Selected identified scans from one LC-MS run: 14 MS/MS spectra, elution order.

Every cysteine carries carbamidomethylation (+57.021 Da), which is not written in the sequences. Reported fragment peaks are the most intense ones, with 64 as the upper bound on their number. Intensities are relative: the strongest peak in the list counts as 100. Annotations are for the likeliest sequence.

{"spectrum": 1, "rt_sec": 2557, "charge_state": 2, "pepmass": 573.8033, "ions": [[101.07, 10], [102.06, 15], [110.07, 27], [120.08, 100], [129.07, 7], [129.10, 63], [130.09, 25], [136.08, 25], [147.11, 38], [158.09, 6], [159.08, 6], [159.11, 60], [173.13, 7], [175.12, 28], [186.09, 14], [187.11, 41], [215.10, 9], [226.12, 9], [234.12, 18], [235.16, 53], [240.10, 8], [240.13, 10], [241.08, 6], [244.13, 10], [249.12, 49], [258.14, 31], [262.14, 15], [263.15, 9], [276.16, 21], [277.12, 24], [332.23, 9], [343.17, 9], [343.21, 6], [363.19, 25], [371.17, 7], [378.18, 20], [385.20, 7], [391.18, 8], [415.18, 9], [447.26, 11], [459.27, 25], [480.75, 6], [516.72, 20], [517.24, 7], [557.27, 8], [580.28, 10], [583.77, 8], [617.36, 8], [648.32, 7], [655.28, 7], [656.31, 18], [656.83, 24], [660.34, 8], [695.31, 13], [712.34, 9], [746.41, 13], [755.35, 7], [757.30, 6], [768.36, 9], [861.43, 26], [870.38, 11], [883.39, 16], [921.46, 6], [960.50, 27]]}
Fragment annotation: 147.11 (y1 +K), 332.23 (y3 +KG), 447.26 (y4 +D), 617.36 (y6 +AV), 746.41 (y7 +E), 861.43 (y8 +D), 960.50 (y9 +V), 480.75 (y9 2+), 187.11 (b2 +SV), 129.10 (y1-H2O), 130.09 (y1-NH3), 159.11 (a2), 415.18 (int. VDEA), 102.06 (Imm-E)
Leading candidate: SVVDEAVDKGK, probability 99%
Calculated mass: 1145.5928 Da | Error: -0.7 ppm | Intensity explained: 30% | Source protein: ENTH domain-containing protein (DPMN_167472, A0A9D4EZY4)

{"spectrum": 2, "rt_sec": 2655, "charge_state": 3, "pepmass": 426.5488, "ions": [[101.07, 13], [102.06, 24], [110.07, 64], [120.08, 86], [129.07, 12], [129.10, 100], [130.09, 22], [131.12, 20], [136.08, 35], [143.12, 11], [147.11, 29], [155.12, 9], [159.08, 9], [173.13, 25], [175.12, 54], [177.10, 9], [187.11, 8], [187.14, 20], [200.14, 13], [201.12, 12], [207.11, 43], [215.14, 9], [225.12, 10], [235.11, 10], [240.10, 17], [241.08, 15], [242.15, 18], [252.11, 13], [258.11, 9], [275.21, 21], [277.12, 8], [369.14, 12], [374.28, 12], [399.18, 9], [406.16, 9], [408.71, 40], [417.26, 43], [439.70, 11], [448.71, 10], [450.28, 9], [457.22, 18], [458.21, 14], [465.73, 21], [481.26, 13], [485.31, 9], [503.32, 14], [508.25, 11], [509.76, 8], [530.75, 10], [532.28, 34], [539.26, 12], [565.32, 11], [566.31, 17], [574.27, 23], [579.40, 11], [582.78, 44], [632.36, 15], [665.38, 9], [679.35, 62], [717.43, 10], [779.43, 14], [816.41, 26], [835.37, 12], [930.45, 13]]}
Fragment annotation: 175.12 (y1 +R), 417.26 (y3 +KN), 532.28 (y4 +D), 679.35 (y5 +F), 816.41 (y6 +H), 408.71 (y6 2+), 930.45 (y7 +N), 465.73 (y7 2+), 539.26 (y8 2+ +F), 582.78 (y9 2+ +S), 201.12 (b2 +LS), 457.22 (y7-NH3 2+), 530.75 (y8-NH3 2+), 574.27 (y9-NH3 2+), 173.13 (a2), 207.11 (int. SF-CO), 235.11 (int. SF), 252.11 (int. NH), 399.18 (int. FNH), 110.07 (Imm-H), 120.08 (Imm-F)
Leading candidate: LSFNHFDKNR, probability 99%
Calculated mass: 1276.6313 Da | Error: -5.2 ppm | Intensity explained: 50% | Source protein: F-actin cross-linking protein (DPMN_090261, A0A9D4KXE1)

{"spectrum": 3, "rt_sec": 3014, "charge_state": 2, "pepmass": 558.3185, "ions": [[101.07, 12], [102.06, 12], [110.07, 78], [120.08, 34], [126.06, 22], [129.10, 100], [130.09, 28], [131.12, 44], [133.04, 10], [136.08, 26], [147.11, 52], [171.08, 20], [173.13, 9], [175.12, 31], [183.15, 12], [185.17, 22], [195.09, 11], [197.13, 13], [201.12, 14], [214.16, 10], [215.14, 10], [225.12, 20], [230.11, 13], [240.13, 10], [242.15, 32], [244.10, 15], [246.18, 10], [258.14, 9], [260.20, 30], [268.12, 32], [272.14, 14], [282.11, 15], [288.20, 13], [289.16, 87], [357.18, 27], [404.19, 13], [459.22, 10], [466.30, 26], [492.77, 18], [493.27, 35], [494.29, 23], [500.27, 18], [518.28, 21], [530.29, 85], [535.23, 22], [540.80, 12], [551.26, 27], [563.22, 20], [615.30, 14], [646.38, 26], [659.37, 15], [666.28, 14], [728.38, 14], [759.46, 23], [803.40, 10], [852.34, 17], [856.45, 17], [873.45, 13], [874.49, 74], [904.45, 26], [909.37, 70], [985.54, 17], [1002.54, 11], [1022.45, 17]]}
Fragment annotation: 147.11 (y1 +K), 260.20 (y2 +L), 518.28 (y4 +EE), 646.38 (y5 +K), 759.46 (y6 +I), 874.49 (y7 +D), 1002.54 (y8 +Q), 242.15 (b2 +LQ), 357.18 (b3 +D), 856.45 (b7), 129.10 (y1-H2O), 130.09 (y1-NH3), 500.27 (y4-H2O), 492.77 (y8-H2O 2+), 493.27 (y8-NH3 2+), 225.12 (b2-NH3), 214.16 (a2), 101.07 (Imm-Q), 102.06 (Imm-E)
Leading candidate: LQDIKEELK, probability 99%
Calculated mass: 1114.6234 Da | Error: -0.8 ppm | Intensity explained: 35% | Source protein: Prefoldin subunit 4 (DPMN_180169, A0A9D4IMW3)

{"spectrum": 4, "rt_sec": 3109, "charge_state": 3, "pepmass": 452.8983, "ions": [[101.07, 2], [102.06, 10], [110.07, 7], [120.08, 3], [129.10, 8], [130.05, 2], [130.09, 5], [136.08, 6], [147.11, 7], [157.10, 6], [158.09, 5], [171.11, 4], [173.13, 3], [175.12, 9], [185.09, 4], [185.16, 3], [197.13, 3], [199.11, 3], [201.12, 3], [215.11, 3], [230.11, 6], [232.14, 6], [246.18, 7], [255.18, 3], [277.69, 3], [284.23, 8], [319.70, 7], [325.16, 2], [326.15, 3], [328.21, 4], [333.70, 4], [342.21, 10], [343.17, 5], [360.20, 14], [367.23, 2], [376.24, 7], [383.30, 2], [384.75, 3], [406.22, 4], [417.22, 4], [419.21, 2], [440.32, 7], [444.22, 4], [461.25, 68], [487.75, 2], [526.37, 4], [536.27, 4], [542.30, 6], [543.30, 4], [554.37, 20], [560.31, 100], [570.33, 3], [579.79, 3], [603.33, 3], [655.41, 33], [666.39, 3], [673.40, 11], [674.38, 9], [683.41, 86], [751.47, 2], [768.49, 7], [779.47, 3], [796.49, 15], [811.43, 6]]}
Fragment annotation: 147.11 (y1 +K), 246.18 (y2 +V), 603.33 (y5 +VEE), 811.43 (y7 +HA), 406.22 (y7 2+), 487.75 (y8 2+ +Y), 536.27 (y9 2+ +P), 579.79 (y10 2+ +S), 419.21 (y11 3+ +P), 199.11 (b2 +TP), 129.10 (y1-H2O), 130.09 (y1-NH3), 171.11 (a2), 102.06 (Imm-E), 110.07 (Imm-H), 136.08 (Imm-Y)
Leading candidate: TPSPYHAVEEVK, probability 90%
Calculated mass: 1355.6721 Da | Error: +0.7 ppm | Intensity explained: 13% | Source protein: Aspartyl aminopeptidase (DPMN_074403, A0A9D3YJQ0)

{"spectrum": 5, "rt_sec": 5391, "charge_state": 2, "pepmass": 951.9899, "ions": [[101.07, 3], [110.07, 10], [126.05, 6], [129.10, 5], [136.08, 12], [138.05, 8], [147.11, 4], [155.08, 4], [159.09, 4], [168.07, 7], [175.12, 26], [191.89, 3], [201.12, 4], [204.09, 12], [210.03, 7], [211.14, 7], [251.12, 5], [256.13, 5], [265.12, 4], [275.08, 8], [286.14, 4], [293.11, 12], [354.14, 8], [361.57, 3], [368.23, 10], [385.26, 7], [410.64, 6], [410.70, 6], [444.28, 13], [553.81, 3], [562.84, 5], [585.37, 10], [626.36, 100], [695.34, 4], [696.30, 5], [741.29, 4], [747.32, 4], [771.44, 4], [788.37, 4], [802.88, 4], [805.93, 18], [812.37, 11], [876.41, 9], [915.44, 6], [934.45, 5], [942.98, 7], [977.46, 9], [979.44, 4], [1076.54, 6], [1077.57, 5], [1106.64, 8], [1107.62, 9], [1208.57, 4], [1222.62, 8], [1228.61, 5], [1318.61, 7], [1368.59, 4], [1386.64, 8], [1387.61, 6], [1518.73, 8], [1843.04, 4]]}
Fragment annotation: 175.12 (y1 +R), 385.26 (y3 +PI), 585.37 (y5 +SI), 771.44 (y7 +GE), 626.36 (y12 2+), 805.93 (y15 2+ +IMD), 293.11 (b2 +YE), 1318.61 (b12), 1518.73 (b14 +SI), 368.23 (y3-NH3), 1106.64 (y10-NH3), 553.81 (y10-NH3 2+), 265.12 (a2), 942.98 (precursor-H2O 2+), 201.12 (int. SI), 211.14 (int. IP), 136.08 (Imm-Y)
Leading candidate: YEIMDGAPVRGESIPIR, probability 90%
Calculated mass: 1901.9669 Da | Error: -0.9 ppm | Intensity explained: 48% | Source protein: Uncharacterized protein (DPMN_011642, A0A9D4S078)

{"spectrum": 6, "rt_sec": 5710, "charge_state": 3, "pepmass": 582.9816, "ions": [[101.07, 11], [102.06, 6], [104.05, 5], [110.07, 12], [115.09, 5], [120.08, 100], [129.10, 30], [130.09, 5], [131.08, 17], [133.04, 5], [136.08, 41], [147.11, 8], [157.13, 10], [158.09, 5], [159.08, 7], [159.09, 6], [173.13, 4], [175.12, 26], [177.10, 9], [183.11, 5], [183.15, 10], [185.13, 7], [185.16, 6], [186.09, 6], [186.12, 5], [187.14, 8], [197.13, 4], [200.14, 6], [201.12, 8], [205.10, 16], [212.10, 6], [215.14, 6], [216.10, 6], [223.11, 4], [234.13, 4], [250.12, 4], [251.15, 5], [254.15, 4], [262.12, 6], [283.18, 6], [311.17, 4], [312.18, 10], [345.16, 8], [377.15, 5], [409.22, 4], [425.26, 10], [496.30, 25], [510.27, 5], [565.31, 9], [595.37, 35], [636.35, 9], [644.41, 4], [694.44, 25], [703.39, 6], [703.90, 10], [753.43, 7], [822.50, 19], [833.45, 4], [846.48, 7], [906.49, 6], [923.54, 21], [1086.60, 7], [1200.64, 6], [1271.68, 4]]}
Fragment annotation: 175.12 (y1 +R), 312.18 (y2 +H), 425.26 (y3 +L), 496.30 (y4 +A), 595.37 (y5 +V), 694.44 (y6 +V), 822.50 (y7 +Q), 923.54 (y8 +T), 1086.60 (y9 +Y), 1271.68 (y11 +AN), 636.35 (y11 2+), 205.10 (b2 +FG), 262.12 (b3 +G), 158.09 (y1-NH3), 345.16 (b4-H2O), 177.10 (a2), 234.13 (a3), 131.08 (int. GT-CO), 157.13 (int. IA-CO), 159.08 (int. GT), 185.13 (int. IA), 186.09 (int. AN), 187.14 (int. TI-CO), 197.13 (int. TI-H2O), 215.14 (int. TI), 216.10 (int. GGT), 251.15 (int. LH), 101.07 (Imm-Q), 110.07 (Imm-H), 120.08 (Imm-F), 136.08 (Imm-Y)
Leading candidate: FGGTIANYTQVVALHR, probability 99%
Calculated mass: 1745.9213 Da | Error: +1.0 ppm | Intensity explained: 69% | Source protein: Glycerol-3-phosphate dehydrogenase (DPMN_189351, A0A9D4DUQ8)

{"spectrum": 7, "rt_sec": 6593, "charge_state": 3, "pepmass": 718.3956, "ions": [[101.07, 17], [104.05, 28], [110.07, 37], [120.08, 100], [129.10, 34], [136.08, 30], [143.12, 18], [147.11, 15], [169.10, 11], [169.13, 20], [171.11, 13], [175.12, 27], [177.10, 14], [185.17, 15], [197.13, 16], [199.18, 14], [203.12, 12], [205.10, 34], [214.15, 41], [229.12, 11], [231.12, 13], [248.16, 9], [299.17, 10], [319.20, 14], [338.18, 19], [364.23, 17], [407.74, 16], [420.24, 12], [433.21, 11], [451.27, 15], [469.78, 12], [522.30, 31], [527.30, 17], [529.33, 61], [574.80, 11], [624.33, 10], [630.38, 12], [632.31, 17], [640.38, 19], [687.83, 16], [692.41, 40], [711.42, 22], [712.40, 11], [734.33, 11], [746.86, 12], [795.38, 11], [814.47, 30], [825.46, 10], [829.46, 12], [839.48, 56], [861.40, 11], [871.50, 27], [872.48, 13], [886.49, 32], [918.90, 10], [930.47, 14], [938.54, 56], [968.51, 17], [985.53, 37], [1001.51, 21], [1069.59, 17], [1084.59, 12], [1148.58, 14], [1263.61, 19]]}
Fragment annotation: 147.11 (y1 +K), 248.16 (y2 +T), 319.20 (y3 +A), 529.33 (y5 +PL), 630.38 (y6 +T), 814.47 (y8 +PS), 407.74 (y8 2+), 871.50 (y9 +G), 985.53 (y10 +N), 1084.59 (y11 +V), 364.23 (b3 +LLH), 527.30 (b4 +Y), 640.38 (b5 +L), 711.42 (b6 +A), 839.48 (b7 +Q), 420.24 (b7 2+), 938.54 (b8 +V), 469.78 (b8 2+), 1069.59 (b9 +M), 129.10 (y1-H2O), 968.51 (y10-NH3), 199.18 (a2), 203.12 (int. VM-CO), 231.12 (int. VM), 299.17 (int. AQV), 101.07 (Imm-Q), 104.05 (Imm-M), 110.07 (Imm-H), 136.08 (Imm-Y)
Leading candidate: LLHYLAQVMVNGPSTPLATK, probability 99%
Calculated mass: 2152.1714 Da | Error: -3.0 ppm | Intensity explained: 49% | Source protein: Pyruvate carboxylase (DPMN_097245, A0A9D4LCL5)

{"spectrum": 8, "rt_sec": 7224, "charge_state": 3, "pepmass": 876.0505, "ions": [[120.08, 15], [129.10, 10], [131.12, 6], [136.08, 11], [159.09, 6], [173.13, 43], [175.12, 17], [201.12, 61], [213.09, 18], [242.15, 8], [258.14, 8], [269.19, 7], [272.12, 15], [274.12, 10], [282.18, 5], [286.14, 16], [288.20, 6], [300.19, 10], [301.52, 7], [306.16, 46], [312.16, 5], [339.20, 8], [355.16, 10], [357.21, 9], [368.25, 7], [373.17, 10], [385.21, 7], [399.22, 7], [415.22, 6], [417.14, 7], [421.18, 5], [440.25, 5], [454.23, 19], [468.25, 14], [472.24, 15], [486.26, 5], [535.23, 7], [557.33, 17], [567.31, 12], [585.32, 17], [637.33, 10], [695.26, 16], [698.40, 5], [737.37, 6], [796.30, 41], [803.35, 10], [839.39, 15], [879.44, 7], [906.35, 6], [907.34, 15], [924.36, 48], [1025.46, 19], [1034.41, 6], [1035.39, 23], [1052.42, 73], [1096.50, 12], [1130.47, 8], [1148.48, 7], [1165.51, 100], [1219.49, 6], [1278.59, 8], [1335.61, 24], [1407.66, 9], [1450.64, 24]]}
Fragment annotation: 175.12 (y1 +R), 288.20 (y2 +L), 637.33 (y5 +YGE), 839.39 (y7 +SD), 1025.46 (y8 +W), 1096.50 (y9 +A), 1407.66 (y12 +PDV), 803.35 (b7), 1219.49 (b11), 136.08 (Imm-Y), 159.09 (Imm-W)
Leading candidate: LPDNEYAPDGM[Oxidation]PDVAWSDYGELR, probability 90%
Calculated mass: 2625.1329 Da | Error: -1.2 ppm | Intensity explained: 12%

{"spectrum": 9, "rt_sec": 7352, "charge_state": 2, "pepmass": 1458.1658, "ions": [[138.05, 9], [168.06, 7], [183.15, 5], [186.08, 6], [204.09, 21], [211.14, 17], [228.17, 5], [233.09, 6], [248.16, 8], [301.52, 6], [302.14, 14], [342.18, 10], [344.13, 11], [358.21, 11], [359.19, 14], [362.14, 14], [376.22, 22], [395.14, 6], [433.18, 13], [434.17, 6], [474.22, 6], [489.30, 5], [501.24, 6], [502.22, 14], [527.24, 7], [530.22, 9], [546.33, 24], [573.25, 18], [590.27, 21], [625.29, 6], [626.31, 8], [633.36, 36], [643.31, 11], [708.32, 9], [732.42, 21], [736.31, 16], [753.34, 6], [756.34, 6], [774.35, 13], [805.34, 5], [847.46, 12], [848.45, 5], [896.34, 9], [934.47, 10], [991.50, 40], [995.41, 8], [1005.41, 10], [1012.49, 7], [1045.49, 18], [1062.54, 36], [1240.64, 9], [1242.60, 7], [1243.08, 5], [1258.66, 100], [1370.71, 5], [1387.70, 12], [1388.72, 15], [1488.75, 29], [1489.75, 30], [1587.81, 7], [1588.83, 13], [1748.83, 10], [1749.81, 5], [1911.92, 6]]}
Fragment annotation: 248.16 (y2 +TK), 376.22 (y3 +Q), 489.30 (y4 +I), 546.33 (y5 +G), 633.36 (y6 +S), 732.42 (y7 +V), 847.46 (y8 +D), 991.50 (y10 +GS), 1062.54 (y11 +A), 1258.66 (y13 +PV), 1387.70 (y14 +E), 1488.75 (y15 +T), 1587.81 (y16 +V), 233.09 (b2 +MT), 362.14 (b3 +E), 433.18 (b4 +A), 530.22 (b5 +P), 643.31 (b6 +L), 774.35 (b7 +M), 1005.41 (b9 +CA), 358.21 (y3-H2O), 359.19 (y3-NH3), 1240.64 (y13-H2O), 344.13 (b3-H2O), 756.34 (b7-H2O), 183.15 (int. PL-CO), 211.14 (int. PL), 302.14 (int. TEA), 342.18 (int. PLM), 395.14 (int. CAY), 502.22 (int. PLMC), 527.24 (int. PVAGSD), 573.25 (int. PLMCA), 736.31 (int. PLMCAY), 1489.75 (y15 13C), 1588.83 (y16 13C)
Leading candidate: MTEAPLMCAYCVTEPVAGSDVSGIQTK, probability 99%
Calculated mass: 2914.3221 Da | Error: -1.7 ppm | Intensity explained: 73% | Source protein: Medium-chain specific acyl-CoA dehydrogenase, mitochondrial (DPMN_179568, A0A9D4IKW3)

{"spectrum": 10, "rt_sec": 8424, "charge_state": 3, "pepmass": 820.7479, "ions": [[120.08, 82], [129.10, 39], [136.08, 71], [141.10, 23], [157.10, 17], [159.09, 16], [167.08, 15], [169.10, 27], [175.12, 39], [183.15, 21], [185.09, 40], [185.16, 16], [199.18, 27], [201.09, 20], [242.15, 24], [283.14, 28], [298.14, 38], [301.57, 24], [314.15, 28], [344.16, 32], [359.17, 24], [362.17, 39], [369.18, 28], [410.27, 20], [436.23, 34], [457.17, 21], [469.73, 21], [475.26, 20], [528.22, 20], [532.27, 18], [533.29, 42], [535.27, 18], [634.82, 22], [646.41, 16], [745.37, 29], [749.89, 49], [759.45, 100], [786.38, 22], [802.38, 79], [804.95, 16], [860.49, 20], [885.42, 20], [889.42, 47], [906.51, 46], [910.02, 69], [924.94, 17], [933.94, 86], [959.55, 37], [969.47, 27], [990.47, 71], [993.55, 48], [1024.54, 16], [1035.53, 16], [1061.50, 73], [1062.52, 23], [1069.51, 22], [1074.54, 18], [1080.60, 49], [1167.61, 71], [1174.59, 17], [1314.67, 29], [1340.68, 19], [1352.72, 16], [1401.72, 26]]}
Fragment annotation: 175.12 (y1 +R), 533.29 (y4 +MQV), 745.37 (y6 +PD), 802.38 (y7 +G), 889.42 (y8 +S), 990.47 (y9 +T), 1061.50 (y10 +A), 1174.59 (y11 +I), 359.17 (b3 +QMV), 786.38 (b8), 457.17 (b4-NH3), 528.22 (b5-NH3), 1069.51 (b11-H2O), 242.15 (int. AIG)
Leading candidate: QMVDAIGASTLQAIATSGPDMQVR, probability 90%
Calculated mass: 2459.2148 Da | Error: +2.9 ppm | Intensity explained: 25%

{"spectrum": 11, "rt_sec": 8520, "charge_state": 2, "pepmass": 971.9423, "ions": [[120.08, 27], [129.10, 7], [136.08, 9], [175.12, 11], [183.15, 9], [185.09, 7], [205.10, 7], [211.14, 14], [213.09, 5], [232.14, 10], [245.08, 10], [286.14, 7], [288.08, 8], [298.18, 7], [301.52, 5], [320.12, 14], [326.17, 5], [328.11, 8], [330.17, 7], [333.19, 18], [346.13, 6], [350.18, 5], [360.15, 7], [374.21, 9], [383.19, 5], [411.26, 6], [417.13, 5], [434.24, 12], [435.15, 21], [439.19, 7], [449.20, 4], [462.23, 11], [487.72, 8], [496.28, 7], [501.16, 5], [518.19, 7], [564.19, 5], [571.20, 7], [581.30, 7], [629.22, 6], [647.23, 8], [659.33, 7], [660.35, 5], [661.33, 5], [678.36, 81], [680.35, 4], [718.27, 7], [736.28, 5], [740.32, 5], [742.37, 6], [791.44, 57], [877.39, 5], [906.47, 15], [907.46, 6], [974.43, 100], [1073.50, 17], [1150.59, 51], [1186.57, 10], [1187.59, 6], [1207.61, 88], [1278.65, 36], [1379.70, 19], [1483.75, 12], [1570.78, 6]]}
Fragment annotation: 175.12 (y1 +R), 232.14 (y2 +G), 333.19 (y3 +T), 434.24 (y4 +T), 581.30 (y5 +F), 678.36 (y6 +P), 791.44 (y7 +L), 906.47 (y8 +D), 1150.59 (y10 +PF), 1207.61 (y11 +G), 1278.65 (y12 +A), 1379.70 (y13 +T), 205.10 (b2 +FG), 320.12 (b3 +D), 435.15 (b4 +D), 564.19 (b5 +E), 736.28 (b7 +TA), 660.35 (y6-H2O), 661.33 (y6-NH3), 647.23 (b6-H2O), 718.27 (b7-H2O), 183.15 (int. LP-CO), 211.14 (int. LP), 245.08 (int. DE), 288.08 (int. GDD), 326.17 (int. DLP), 328.11 (int. DET-H2O), 346.13 (int. DET), 360.15 (int. PFD), 417.13 (int. GDDE), 120.08 (Imm-F)
Leading candidate: FGDDETAGPFDLPFTTGR, probability 99%
Calculated mass: 1941.8745 Da | Error: -2.3 ppm | Intensity explained: 64% | Source protein: Uncharacterized protein (DPMN_109177, A0A9D4QLQ9)

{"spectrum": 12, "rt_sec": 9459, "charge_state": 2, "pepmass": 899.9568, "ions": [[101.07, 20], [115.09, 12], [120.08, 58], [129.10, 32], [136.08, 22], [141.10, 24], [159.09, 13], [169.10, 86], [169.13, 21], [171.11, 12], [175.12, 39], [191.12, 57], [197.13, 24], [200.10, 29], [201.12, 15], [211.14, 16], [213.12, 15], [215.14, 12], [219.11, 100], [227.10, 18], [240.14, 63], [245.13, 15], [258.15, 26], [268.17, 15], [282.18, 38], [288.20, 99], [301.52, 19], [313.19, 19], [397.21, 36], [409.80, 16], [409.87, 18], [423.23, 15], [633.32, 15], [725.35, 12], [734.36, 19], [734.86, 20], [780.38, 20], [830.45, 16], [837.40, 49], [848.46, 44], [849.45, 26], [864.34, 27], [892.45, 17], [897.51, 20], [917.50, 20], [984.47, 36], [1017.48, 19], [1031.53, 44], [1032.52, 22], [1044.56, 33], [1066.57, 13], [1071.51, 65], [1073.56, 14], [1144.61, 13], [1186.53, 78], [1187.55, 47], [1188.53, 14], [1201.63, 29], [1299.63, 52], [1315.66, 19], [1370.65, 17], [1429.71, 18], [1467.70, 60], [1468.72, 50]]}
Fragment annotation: 175.12 (y1 +R), 288.20 (y2 +L), 633.32 (y5 +ETD), 780.38 (y6 +F), 837.40 (y7 +G), 984.47 (y8 +F), 1071.51 (y9 +S), 1186.53 (y10 +D), 1299.63 (y11 +I), 1370.65 (y12 +A), 1467.70 (y13 +P), 734.36 (y13 2+), 219.11 (b2 +AF), 725.35 (y13-H2O 2+), 191.12 (a2), 282.18 (int. LPA), 397.21 (int. PAID), 120.08 (Imm-F)
Leading candidate: AFLPAIDSFGFETDLR, probability 99%
Calculated mass: 1797.8938 Da | Error: +2.9 ppm | Intensity explained: 44% | Source protein: Uncharacterized protein (DPMN_062785, A0A9D4HKH0)

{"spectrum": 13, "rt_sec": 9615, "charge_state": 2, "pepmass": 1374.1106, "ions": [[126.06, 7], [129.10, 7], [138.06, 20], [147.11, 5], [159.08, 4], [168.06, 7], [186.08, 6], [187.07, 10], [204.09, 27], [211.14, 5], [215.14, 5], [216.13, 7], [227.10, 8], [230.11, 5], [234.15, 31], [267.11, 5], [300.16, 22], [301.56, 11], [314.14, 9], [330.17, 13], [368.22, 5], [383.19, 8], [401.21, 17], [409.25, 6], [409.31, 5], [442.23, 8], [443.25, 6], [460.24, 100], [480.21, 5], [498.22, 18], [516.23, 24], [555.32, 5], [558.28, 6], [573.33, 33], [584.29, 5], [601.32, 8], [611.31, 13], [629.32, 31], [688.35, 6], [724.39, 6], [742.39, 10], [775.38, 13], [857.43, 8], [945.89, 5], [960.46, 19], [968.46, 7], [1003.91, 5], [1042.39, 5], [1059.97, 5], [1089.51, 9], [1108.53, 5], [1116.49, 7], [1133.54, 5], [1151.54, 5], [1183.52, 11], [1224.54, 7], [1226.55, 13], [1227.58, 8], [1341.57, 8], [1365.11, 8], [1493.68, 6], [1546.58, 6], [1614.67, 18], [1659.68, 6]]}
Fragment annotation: 147.11 (y1 +K), 234.15 (y2 +S), 460.24 (y4 +PE), 573.33 (y5 +L), 688.35 (y6 +D), 775.38 (y7 +S), 960.46 (y9 +GQ), 1089.51 (y10 +E), 1226.55 (y11 +H), 1341.57 (y12 +D), 1614.67 (y15 +GTD), 945.89 (y17 2+ +EF), 1059.97 (y19 2+ +LD), 1116.49 (y20 2+ +L), 1224.54 (y22 2+ +TD), 187.07 (b2 +DA), 300.16 (b3 +L), 401.21 (b4 +T), 516.23 (b5 +D), 629.32 (b6 +L), 742.39 (b7 +L), 857.43 (b8 +D), 1133.54 (b10 +EF), 129.10 (y1-H2O), 216.13 (y2-H2O), 442.23 (y4-H2O), 555.32 (y5-H2O), 383.19 (b4-H2O), 498.22 (b5-H2O), 611.31 (b6-H2O), 724.39 (b7-H2O), 968.46 (b9-H2O), 159.08 (a2), 601.32 (a6), 1365.11 (precursor-H2O 2+), 211.14 (int. LP), 215.14 (int. LT), 227.10 (int. PE), 267.11 (int. HE), 314.14 (int. PES), 330.17 (int. LTD)
Leading candidate: DALTDLLDEFGTDDHEGQSDLPESK, probability 99%
Calculated mass: 2746.2093 Da | Error: -1.0 ppm | Intensity explained: 76% | Source protein: Pur-alpha (DPMN_006504, A0A9D4MUA2)

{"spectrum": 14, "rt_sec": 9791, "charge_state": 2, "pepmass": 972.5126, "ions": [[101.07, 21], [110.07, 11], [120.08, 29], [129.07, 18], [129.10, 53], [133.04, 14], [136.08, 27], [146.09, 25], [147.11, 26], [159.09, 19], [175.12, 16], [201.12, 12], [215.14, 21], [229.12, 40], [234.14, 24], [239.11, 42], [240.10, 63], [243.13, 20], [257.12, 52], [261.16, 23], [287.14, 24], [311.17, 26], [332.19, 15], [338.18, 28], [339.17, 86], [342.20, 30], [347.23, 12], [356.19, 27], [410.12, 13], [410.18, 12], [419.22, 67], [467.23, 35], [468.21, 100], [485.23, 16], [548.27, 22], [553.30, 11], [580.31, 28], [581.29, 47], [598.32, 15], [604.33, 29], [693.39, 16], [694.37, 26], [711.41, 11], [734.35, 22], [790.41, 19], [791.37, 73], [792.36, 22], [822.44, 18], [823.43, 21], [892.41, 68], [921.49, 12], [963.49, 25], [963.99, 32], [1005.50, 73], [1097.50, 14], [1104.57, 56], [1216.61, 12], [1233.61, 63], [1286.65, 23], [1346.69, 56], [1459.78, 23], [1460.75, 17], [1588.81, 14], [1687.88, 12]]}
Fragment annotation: 147.11 (y1 +K), 261.16 (y2 +N), 332.19 (y3 +A), 419.22 (y4 +S), 548.27 (y5 +E), 734.35 (y6 +W), 791.37 (y7 +G), 892.41 (y8 +T), 1005.50 (y9 +L), 1104.57 (y10 +V), 1233.61 (y11 +E), 1346.69 (y12 +L), 1459.78 (y13 +L), 1588.81 (y14 +E), 1687.88 (y15 +V), 257.12 (b2 +QQ), 356.19 (b3 +V), 485.23 (b4 +E), 598.32 (b5 +L), 711.41 (b6 +L), 129.10 (y1-H2O), 239.11 (b2-H2O), 240.10 (b2-NH3), 338.18 (b3-H2O), 339.17 (b3-NH3), 467.23 (b4-H2O), 468.21 (b4-NH3), 580.31 (b5-H2O), 581.29 (b5-NH3), 693.39 (b6-H2O), 694.37 (b6-NH3), 822.44 (b7-H2O), 823.43 (b7-NH3), 921.49 (b8-H2O), 101.07 (a1), 963.49 (precursor-H2O 2+), 963.99 (precursor-NH3 2+), 201.12 (int. VE-CO), 215.14 (int. LT), 229.12 (int. VE), 243.13 (int. EL), 342.20 (int. VEL), 159.09 (Imm-W)
Leading candidate: QQVELLEVLTGWESANK, probability 90%
Calculated mass: 1943.0000 Da | Error: +5.5 ppm | Intensity explained: 79% | Source protein: Phospholipid scramblase (DPMN_157694, A0A9D4ILA2)

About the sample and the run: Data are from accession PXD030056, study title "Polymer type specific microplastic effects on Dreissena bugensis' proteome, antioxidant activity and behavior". The sample was taken from Dreissena rostriformis bugensis. Sample conditions: material: digestive gland. Cleaved with trypsin. Source instrument: Q Exactive HF-X.